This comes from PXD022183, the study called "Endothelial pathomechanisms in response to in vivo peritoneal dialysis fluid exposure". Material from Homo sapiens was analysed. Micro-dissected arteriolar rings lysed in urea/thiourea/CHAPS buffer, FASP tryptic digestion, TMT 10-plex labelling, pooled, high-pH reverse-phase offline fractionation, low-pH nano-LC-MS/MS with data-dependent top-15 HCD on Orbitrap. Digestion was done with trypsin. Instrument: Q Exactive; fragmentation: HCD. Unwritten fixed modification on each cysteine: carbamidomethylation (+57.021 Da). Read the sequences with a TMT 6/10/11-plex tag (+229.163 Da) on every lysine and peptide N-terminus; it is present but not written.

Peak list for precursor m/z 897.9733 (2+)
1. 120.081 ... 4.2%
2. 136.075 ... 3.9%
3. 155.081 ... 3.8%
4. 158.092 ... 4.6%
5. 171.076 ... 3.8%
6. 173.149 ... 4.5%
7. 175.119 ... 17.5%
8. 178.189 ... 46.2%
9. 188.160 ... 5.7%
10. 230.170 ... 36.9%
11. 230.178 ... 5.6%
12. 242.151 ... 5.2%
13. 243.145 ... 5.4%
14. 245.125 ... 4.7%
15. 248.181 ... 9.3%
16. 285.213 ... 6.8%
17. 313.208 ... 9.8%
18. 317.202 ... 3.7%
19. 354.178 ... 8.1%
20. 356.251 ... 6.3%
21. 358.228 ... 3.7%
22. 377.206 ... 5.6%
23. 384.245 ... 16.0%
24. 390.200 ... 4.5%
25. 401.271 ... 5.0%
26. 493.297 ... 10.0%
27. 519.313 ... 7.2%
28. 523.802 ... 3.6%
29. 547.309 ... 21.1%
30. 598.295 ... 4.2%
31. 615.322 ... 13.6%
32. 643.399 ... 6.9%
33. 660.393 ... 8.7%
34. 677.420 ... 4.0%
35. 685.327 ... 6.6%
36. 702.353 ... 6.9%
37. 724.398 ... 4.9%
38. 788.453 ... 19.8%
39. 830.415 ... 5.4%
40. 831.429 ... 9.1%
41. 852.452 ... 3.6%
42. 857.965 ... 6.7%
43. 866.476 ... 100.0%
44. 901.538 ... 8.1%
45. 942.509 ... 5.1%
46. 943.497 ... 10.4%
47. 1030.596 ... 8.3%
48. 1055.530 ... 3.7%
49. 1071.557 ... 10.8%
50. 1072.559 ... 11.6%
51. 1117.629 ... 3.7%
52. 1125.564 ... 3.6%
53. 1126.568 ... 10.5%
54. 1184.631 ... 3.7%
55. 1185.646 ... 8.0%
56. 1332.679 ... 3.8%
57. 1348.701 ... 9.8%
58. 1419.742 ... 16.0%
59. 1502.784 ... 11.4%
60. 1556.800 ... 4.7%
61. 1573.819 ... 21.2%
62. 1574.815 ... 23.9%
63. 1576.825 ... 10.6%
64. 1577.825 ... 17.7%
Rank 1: M(ox)AYLQIQSPAGQSR
Estimated probability: 99%
Mods: oxidation on M1
Share of listed intensity explained: 35%
Backbone bonds with an ion: 9 of 13
From protein: Cathepsin G (CTSG, P08311)
Location: 35-48
Taxon: Homo sapiens
Peptide ends: one end was not made by the enzyme
Matched peaks:
mz,ion
136.075,imm(Y)
158.092,y1-NH3
175.119,y1
230.170,whole tag
245.125,y2-NH3
377.206,b1
384.245,b2-CH4SO
547.309,b3-CH4SO
598.295,y6-NH3
615.322,y6
660.393,b4-CH4SO
685.327,y7-NH3
702.353,y7
724.398,b4
788.453,b5-CH4SO
830.415,y8
852.452,b5
901.538,b6-CH4SO
943.497,y9
1071.557,y10
1072.559,y10 13C
1184.631,y11
1348.701,b10